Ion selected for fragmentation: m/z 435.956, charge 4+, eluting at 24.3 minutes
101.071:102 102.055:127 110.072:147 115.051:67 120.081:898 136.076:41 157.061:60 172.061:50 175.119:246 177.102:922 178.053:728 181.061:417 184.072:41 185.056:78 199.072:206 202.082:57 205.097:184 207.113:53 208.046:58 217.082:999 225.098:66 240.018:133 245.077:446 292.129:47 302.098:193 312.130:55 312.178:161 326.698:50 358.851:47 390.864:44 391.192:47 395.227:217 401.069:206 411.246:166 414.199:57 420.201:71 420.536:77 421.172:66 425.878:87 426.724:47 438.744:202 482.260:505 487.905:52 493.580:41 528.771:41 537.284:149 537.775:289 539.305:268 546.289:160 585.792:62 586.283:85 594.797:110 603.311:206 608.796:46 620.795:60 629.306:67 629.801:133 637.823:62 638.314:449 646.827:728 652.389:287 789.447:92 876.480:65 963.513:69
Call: DEGFSNQSSHLQVHR
Probability correct: 99%
Chemical formula: C72H109N25O26; Explained intensity: 74%; Backbone bonds with an ion: 13 of 14; Protein: Zinc finger protein 45 (ZNF45, Q02386); Protein positions: 142-156; Taxon: Homo sapiens; Order not fixed by the main ion series: D1-E2
Peak labels: 217.082 = a2+; 177.102 = internal GF-CO; 120.081 = imm(F); 646.827 = y11++; 482.260 = y8++; 638.314 = y11-NH3++; 245.077 = b2+; 537.775 = y9-NH3++; 652.389 = y5+; 539.305 = y4+; 175.119 = y1+; 395.227 = y6++; 603.311 = y10++; 438.744 = y7++; 302.098 = b3+; 205.097 = internal GF; 411.246 = y3+; 312.178 = y2+; 546.289 = y9++; 537.284 = y9-H2O++; 110.072 = imm(H); 102.055 = imm(E); 594.797 = y10-NH3++; 101.071 = imm(Q); 789.447 = y6+; 963.513 = y8+; 225.098 = internal SH; 421.172 = internal EGFS; 876.480 = y7+; 637.823 = y11-H2O++; 202.082 = internal SN; 312.130 = internal SSH; 326.698 = y5++; 292.129 = internal GFS; 184.072 = internal SN-H2O

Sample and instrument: The sample is from Homo sapiens. Conditions of this sample: strain: U2OS; material: cells; method: Q Exactive HF; fraction: F2. Proteolysis was carried out with trypsin. Method used for fragmentation: HCD.